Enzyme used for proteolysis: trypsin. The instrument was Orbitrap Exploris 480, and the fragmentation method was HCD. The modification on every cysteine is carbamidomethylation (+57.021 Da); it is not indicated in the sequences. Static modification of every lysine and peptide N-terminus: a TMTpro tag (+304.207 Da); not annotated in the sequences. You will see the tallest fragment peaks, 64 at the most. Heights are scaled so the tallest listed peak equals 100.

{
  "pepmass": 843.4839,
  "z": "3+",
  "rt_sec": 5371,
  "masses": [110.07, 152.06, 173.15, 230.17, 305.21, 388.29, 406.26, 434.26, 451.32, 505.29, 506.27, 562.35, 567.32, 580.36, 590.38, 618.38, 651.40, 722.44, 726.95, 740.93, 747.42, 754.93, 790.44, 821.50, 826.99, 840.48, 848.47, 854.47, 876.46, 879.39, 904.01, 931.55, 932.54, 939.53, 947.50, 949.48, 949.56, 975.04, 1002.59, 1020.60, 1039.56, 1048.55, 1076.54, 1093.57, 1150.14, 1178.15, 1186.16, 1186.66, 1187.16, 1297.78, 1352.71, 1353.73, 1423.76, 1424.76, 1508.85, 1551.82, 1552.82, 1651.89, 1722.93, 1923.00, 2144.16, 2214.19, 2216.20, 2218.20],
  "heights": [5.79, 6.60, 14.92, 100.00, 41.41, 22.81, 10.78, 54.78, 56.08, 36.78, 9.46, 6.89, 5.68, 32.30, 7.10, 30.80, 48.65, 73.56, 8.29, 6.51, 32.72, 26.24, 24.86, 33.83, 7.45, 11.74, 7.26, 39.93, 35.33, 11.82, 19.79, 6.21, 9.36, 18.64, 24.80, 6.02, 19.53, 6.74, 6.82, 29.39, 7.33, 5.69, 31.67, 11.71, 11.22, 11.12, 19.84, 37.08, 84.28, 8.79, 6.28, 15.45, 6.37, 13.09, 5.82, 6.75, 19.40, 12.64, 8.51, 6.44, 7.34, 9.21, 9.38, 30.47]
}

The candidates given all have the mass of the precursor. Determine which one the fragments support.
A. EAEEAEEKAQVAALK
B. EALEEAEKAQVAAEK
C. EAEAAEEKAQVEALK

EALEEAEKAQVAAEK, listed as B. Matched b and y fragment ions: 5 for A, 24 for B and 5 for C.

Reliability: secure
Fragment annotation:
* 451.32 = y1
* 580.36 = y2
* 651.40 = y3
* 722.44 = y4
* 821.50 = y5
* 949.56 = y6
* 1020.60 = y7
* 726.95 = y8^2+
* 826.99 = y10^2+
* 434.26 = b1
* 505.29 = b2
* 618.38 = b3
* 747.42 = b4
* 876.46 = b5
* 947.50 = b6
* 1076.54 = b7
* 1508.85 = b8
* 754.93 = b8^2+
* 790.44 = b9^2+
* 854.47 = b10^2+
* 904.01 = b11^2+
* 939.53 = b12^2+
* 975.04 = b13^2+
* 1039.56 = b14^2+
* 562.35 = y2-H2O
* 931.55 = y6-H2O
* 932.54 = y6-NH3
* 1002.59 = y7-H2O
* 406.26 = a1
* 590.38 = a3
* 848.47 = a5
* 1048.55 = a7
* 305.21 = intact tag